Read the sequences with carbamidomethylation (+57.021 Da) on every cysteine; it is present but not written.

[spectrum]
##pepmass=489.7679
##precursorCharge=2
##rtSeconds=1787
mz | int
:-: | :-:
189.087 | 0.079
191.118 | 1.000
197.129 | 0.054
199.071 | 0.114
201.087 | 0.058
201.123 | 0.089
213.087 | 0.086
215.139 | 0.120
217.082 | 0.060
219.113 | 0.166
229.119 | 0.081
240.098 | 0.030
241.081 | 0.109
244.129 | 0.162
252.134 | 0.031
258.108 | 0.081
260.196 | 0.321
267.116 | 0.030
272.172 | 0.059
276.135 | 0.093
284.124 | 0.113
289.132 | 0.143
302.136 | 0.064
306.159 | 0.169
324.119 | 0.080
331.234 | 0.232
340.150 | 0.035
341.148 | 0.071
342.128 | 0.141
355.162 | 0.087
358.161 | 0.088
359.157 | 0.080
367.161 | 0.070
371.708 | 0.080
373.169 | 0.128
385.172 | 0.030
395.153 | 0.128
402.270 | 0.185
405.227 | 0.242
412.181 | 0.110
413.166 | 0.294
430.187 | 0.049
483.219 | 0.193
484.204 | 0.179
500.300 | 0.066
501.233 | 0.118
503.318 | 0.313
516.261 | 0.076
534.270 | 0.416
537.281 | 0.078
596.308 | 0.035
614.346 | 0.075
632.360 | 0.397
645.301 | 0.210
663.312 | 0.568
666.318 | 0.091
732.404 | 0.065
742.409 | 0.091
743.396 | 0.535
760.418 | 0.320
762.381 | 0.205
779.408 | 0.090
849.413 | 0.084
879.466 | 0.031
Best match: AFQETAALK (prob. 99%)
PTMs: none
Formula: C44H71N11O14
Mass error: +3.1 ppm
Matched intensity: 45%
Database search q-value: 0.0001
Source protein: Paraflagellar rod protein 2C (LMXM_16_1430, E9AQV6)
Residues: 344-352
Taxon: Leishmania mexicana
Precursor neutral mass: 977.521 Da
Order not shown by the fragments: A1-F2, L8-K9
Labelled peaks:
- a2, 191.118
- y7-NH3, 743.396
- y6, 632.360
- y2, 260.196
- y7, 760.418
- y5, 503.318
- y3, 331.234
- y4, 402.270
- b2, 219.113
- int. TAA, 244.129
- int. ETAA, 373.169
- int. ETA-H2O, 284.124
- y7-H2O, 742.409
- int. QET, 359.157
- y7-H2O^2, 371.708
- y6-H2O, 614.346
- int. QET-H2O, 341.148
- int. ETA, 302.136
Likely also present: ESVEEVMR/2 at m/z 489.73, with b2 217.082, y2 306.159, y3 405.227, y4 534.270, y5 663.312, y6 762.381, y7 849.413

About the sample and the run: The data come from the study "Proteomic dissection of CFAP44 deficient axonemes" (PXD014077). The sample under study is from Leishmania mexicana MHOM/GT/2001/U1103. Sample conditions: strain: MHOM/GT/2001/U1103 Cas9 T7; material: flagellar skeletons (axonemes) of promastigotes; genotype: parental (Cas9 T7); extract: detergent- and salt-insoluble flagellar skeleton fraction. enzyme=trypsin. How were the spectra acquired? On Q Exactive, using HCD.